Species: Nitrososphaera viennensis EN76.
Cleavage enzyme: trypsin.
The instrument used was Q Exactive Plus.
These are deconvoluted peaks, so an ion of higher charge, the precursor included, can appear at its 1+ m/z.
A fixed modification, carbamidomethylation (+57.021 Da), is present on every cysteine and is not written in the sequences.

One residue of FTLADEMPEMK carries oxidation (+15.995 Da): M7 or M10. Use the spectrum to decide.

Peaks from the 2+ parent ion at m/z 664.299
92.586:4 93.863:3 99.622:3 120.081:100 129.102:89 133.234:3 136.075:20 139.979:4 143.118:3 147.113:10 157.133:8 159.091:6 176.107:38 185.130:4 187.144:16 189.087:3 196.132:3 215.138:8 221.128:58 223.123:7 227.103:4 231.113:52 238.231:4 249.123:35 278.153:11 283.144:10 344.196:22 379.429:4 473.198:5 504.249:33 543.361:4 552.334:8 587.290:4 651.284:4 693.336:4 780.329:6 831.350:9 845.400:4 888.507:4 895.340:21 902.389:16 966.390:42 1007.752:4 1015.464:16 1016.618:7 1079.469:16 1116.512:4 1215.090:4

Assigned site M7: FTLADEM(+15.99)PEMK. The ion evidence from y2 at 278.153 and y4 at 504.249 matches a modified M7 and not a modification on M10.

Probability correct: 99%
Peak annotations: 120.081 Imm-F | 129.102 y1-H2O | 147.113 y1 | 157.133 int LA-CO | 185.130 int LA | 187.144 int TL-CO | 215.138 int TL | 221.128 a2 | 227.103 int PE | 231.113 b2-H2O | 249.123 b2 | 278.153 y2 | 344.196 b3-H2O | 504.249 y4 | 587.290 y5-CH4SO | 651.284 y5 | 780.329 y6 | 831.350 y7-CH4SO | 902.389 y8-CH4SO | 966.390 y8 | 1079.469 y9